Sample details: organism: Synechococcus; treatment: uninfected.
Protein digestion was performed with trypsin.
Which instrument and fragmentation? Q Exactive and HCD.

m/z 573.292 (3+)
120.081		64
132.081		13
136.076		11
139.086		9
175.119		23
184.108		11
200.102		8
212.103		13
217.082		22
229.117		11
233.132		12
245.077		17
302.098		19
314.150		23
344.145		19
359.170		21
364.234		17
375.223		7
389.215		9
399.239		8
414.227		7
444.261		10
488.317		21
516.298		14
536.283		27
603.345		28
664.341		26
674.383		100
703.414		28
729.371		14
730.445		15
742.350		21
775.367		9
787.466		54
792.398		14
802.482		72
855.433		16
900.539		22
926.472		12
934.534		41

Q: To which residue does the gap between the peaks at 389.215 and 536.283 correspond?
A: The gap amounts to 147.068; the matching residue is phenylalanine (F) at residue mass 147.068.

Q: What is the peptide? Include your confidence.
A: VGEHTFALAQQFVDR
Certainty: almost certain

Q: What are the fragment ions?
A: imm F 120.08; b2-18 139.09; y1 175.12; b4^2 212.10; y3 389.22; y4 536.28; y5 664.34; b7 742.35; y6-17 775.37; y6 792.40; b8 855.43; b9 926.47

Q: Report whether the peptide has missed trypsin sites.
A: No missed sites.

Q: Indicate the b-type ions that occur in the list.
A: b4, b7, b8 and b9.